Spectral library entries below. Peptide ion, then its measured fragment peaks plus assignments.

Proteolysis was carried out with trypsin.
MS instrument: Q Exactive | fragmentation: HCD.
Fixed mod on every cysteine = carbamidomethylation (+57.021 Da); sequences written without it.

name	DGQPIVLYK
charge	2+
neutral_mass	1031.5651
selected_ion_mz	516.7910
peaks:
110.071: 9%,
120.081: 10%,
127.050: 21%,
129.066: 9%,
129.102: 28% "y(1)-H2O",
130.086: 20% "y(1)-NH3",
136.075: 21% "Imm-Y",
145.061: 37% "a(2)",
147.113: 39% "y(1)",
155.044: 9% "b(2)-H2O",
155.117: 4%,
169.060: 5%,
172.071: 55%,
173.055: 74% "b(2)",
173.128: 12%,
175.118: 16%,
183.149: 38%,
185.128: 7%,
185.165: 5%,
186.087: 21%,
187.107: 5%,
187.143: 10%,
190.082: 76%,
197.128: 4%,
199.179: 5%,
200.102: 5%,
211.143: 54%,
213.159: 11%,
215.138: 5%,
224.066: 5%,
239.093: 5%,
242.150: 6%,
249.158: 6%,
255.109: 6%,
257.124: 4%,
266.077: 14%,
273.118: 4% "a(3)",
283.103: 19% "b(3)-H2O",
288.200: 4%,
292.163: 7% "y(2)-H2O",
301.114: 21% "b(3)",
310.174: 37% "y(2)",
310.211: 91% "internal PIV",
326.243: 5% "internal IVL",
366.735: 9% "y(6)++",
372.651: 5%,
393.250: 5%,
395.301: 15%,
400.722: 7%,
421.244: 7%,
421.758: 12%,
423.255: 32% "y(3)",
423.301: 21%,
501.018: 27%,
522.329: 33% "y(4)",
558.363: 8%,
586.362: 11% "internal PIVLY",
603.354: 5%,
635.415: 12% "y(5)",
690.394: 17%,
732.464: 100% "y(6)",
734.460: 5%,
818.450: 9%,
843.494: 4% "y(7)-NH3"
Confidence in the match: confident, 99%

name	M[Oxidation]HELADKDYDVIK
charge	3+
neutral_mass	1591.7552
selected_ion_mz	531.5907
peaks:
110.071: 20% "Imm-H",
120.080: 6%,
129.102: 100% "y(1)-H2O",
130.086: 58% "y(1)-NH3",
136.075: 33% "Imm-Y",
147.113: 60% "y(1)",
173.128: 6%,
175.118: 22%,
185.165: 17%,
187.107: 5%,
187.144: 57%,
193.108: 8%,
197.127: 6%,
204.077: 10%,
213.160: 10%,
215.138: 34%,
216.097: 6%,
221.103: 31% "b(2)-CH4SO",
226.118: 22%,
233.131: 6%,
243.133: 7%,
244.092: 6%,
244.128: 6%,
251.102: 8%,
260.197: 18% "y(2)",
279.096: 9%,
285.101: 27% "b(2)",
288.202: 10%,
350.145: 8% "b(3)-CH4SO",
359.266: 12% "y(3)",
360.193: 6%,
393.706: 6%,
394.124: 16% "internal DYD",
414.143: 20% "b(3)",
432.225: 9% "y(7)-NH3++",
440.219: 5%,
474.294: 9% "y(4)",
482.578: 5% "y(12)+++",
493.189: 9% "internal DYDV",
504.582: 10%,
519.250: 8%,
527.227: 13% "b(4)",
544.342: 5%,
549.278: 6%,
560.241: 9% "b(9)++",
577.244: 9%,
585.753: 8%,
590.289: 21%,
598.264: 8% "b(5)",
605.252: 20%,
617.756: 19% "b(10)++",
637.364: 15%,
649.290: 8% "b(6)-CH4SO",
654.832: 5% "y(11)++",
662.339: 15%,
689.341: 11%,
691.408: 6%,
703.372: 17%,
713.290: 8% "b(6)",
734.289: 19%,
752.378: 24% "y(6)",
786.406: 10%,
847.379: 30%,
850.407: 8%
Confidence in the match: confident, 99%

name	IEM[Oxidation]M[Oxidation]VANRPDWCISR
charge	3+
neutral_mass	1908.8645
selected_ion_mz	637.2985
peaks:
110.071: 20%,
120.081: 11%,
129.102: 30%,
136.075: 16%,
141.102: 19%,
147.113: 9%,
158.092: 13% "y(1)-NH3",
169.096: 10%,
173.129: 27%,
175.119: 56% "y(1)",
195.075: 16%,
197.128: 10%,
201.124: 31%,
215.139: 84% "a(2)",
231.079: 12%,
243.134: 46% "b(2)",
259.074: 22%,
262.084: 13%,
262.149: 10% "y(2)",
277.086: 12%,
295.077: 11%,
387.198: 17%,
390.168: 21% "b(3)",
391.126: 12%,
406.109: 22%,
451.194: 12%,
508.250: 10%,
513.921: 17%,
535.256: 23% "y(4)",
545.259: 14% "y(8)++",
550.928: 15%,
551.264: 23%,
556.917: 12%,
570.284: 10%,
572.262: 16%,
573.261: 82%,
582.620: 10%,
583.281: 11%,
594.623: 11%,
594.961: 17%,
602.288: 46% "y(9)++",
603.957: 12%,
616.288: 10%,
668.357: 18%,
687.340: 95% "y(11)++",
709.881: 11%,
720.847: 13%,
721.343: 79% "y(5)",
728.858: 96% "y(12)-CH4SO++",
759.399: 13%,
760.859: 54% "y(12)++",
770.378: 95%,
802.374: 100% "y(13)-CH4SO++",
825.888: 10%,
834.367: 16% "y(13)++",
834.895: 69%,
857.890: 10%,
858.392: 16%,
866.900: 50% "y(14)-CH4SO++",
867.893: 26%,
873.437: 15%,
898.888: 18% "y(14)++",
933.419: 33% "y(7)",
974.481: 13%
Confidence in the match: confident, 99%

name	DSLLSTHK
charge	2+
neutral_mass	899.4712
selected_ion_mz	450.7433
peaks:
110.071: 41% "Imm-H",
115.051: 7%,
120.081: 9%,
129.066: 40%,
129.102: 55% "y(1)-H2O",
130.050: 19%,
130.086: 26% "y(1)-NH3",
136.076: 55%,
147.077: 8%,
147.113: 44% "y(1)",
156.077: 19%,
157.061: 8%,
157.134: 12%,
158.093: 8%,
173.128: 28% "internal SL-CO",
175.071: 61% "a(2)",
175.119: 49%,
185.056: 10% "b(2)-H2O",
187.145: 9%,
199.180: 18% "internal LL-CO",
201.123: 12% "internal SL",
203.066: 38% "b(2)",
212.103: 13%,
223.071: 8%,
227.177: 7% "internal LL",
239.113: 16% "internal TH",
240.097: 36%,
246.157: 9%,
249.161: 10%,
258.109: 6%,
266.161: 26% "y(2)-H2O",
270.144: 17%,
284.171: 46% "y(2)",
292.167: 8%,
294.147: 10%,
297.157: 6%,
298.139: 46% "b(3)-H2O",
303.177: 15%,
310.176: 49%,
311.174: 14%,
316.150: 15% "b(3)",
326.147: 14% "internal STH",
334.179: 10%,
339.166: 15%,
341.112: 7%,
344.158: 8%,
362.025: 16%,
364.024: 13%,
385.219: 21% "y(3)",
393.228: 6% "y(7)++",
411.237: 10%,
439.231: 14% "internal LSTH",
454.242: 13% "y(4)-H2O",
457.243: 9%,
472.250: 83% "y(4)",
473.243: 26%,
533.235: 11%,
542.298: 7%,
544.277: 30%,
567.328: 16% "y(5)-H2O",
585.335: 100% "y(5)",
643.343: 17%,
698.422: 31% "y(6)",
747.366: 9%
Confidence in the match: confident, 99%

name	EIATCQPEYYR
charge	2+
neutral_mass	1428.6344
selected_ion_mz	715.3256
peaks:
119.081: 5%,
129.066: 7%,
133.043: 8% "Imm-C(cam)",
136.075: 3% "Imm-Y",
145.097: 8% "internal AT-CO",
152.056: 3%,
155.081: 4% "internal AT-H2O",
159.076: 4%,
170.118: 3%,
172.107: 4%,
173.092: 9% "internal AT",
175.119: 15% "y(1)",
176.102: 3%,
178.064: 8%,
186.087: 2%,
197.128: 15%,
215.139: 78% "a(2)",
225.123: 8% "b(2)-H2O",
227.102: 3% "internal PE",
243.133: 22% "b(2)",
244.073: 3% "internal TC-H2O",
262.086: 8% "internal TC",
268.165: 4%,
272.069: 3%,
279.110: 3%,
287.137: 7%,
289.096: 14% "internal CQ",
296.160: 12% "b(3)-H2O",
314.169: 5% "b(3)",
315.111: 6% "internal ATC-H2O",
333.120: 2% "internal ATC",
338.181: 10% "y(2)",
364.173: 3% "y(5)++",
379.198: 9%,
390.145: 5% "internal TCQ",
396.222: 4%,
397.207: 11% "b(4)-H2O",
415.218: 2% "b(4)",
443.169: 3%,
448.216: 3%,
484.216: 3% "y(3)-NH3",
499.705: 3% "y(7)-NH3++",
501.246: 16% "y(3)",
565.235: 3%,
585.250: 3% "y(9)-H2O++",
628.257: 2%,
630.286: 4% "y(4)",
636.270: 3%,
659.311: 4%,
667.295: 3%,
710.313: 6% "y(5)-NH3",
723.305: 4%,
727.339: 100% "y(5)",
837.384: 4% "y(6)-H2O",
838.374: 11% "y(6)-NH3",
855.397: 24% "y(6)",
934.399: 8%,
998.400: 11% "y(7)-NH3",
1015.427: 34% "y(7)",
1081.463: 8%,
1116.477: 34% "y(8)",
1145.464: 5%,
1169.503: 4% "y(9)-H2O",
1187.513: 41% "y(9)"
Confidence in the match: confident, 99%

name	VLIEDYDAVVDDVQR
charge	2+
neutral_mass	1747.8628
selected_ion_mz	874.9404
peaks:
110.071: 9%,
120.081: 10%,
129.103: 12%,
136.076: 23% "Imm-Y",
148.627: 9%,
169.097: 12%,
175.119: 24% "y(1)",
185.165: 70% "a(2)",
208.780: 9%,
208.825: 10%,
213.160: 100% "b(2)",
215.103: 8% "internal VD",
215.139: 23% "internal IE-CO",
227.175: 14% "internal LI",
243.134: 23% "internal IE",
263.139: 24%,
267.403: 8%,
298.014: 8%,
301.907: 9%,
321.531: 10%,
326.245: 20% "b(3)",
358.160: 22% "internal IED",
382.210: 13%,
400.219: 11%,
402.246: 31% "y(3)",
483.251: 12%,
517.273: 39% "y(4)",
594.211: 10%,
596.339: 14%,
632.298: 37% "y(5)",
633.315: 13%,
693.281: 9%,
731.367: 68% "y(6)",
830.422: 46%,
901.473: 59% "y(8)",
1016.497: 53% "y(9)",
1179.553: 37% "y(10)",
1248.650: 16%,
1294.589: 42% "y(11)",
1295.577: 26%,
1423.628: 44% "y(12)",
1536.707: 13% "y(13)",
1537.689: 13%
Confidence in the match: confident, 99%